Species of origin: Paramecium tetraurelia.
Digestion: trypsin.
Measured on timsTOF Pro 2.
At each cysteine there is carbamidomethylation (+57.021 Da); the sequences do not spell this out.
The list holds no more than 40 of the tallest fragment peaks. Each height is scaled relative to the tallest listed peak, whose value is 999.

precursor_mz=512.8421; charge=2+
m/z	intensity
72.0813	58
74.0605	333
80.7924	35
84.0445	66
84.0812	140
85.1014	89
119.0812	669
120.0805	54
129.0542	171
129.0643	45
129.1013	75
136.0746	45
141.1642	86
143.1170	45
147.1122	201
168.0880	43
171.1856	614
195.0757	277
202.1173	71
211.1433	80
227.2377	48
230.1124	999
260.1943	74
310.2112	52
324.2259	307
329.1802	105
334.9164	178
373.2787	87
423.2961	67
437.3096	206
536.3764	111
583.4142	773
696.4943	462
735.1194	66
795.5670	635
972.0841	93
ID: TQVLPILIK [99%]
Molecular formula: C49H89N11O12
Calculated monoisotopic mass: 1023.6692 Da
Mass error: +0.4 ppm
Share of listed intensity explained: 64%
Cleavages seen: 6 of 8
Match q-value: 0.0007
Precursor neutral mass: 1023.670 Da
Order not fixed by the main ion series: T1-Q2, P5-I6
Peak assignments:
imm(V): 72.0813
a1: 74.0605
imm(Q-NH3): 84.0445
imm(K-NH3): 84.0812
y1-H2O: 129.1013
y1: 147.1122
a2: 202.1173
internal LP: 211.1433
b2: 230.1124
y2: 260.1943
internal VLP: 310.2112
internal LPI: 324.2259
b3: 329.1802
y3: 373.2787
internal VLPI: 423.2961
internal LPIL: 437.3096
y5: 583.4142
y6: 696.4943
y7: 795.5670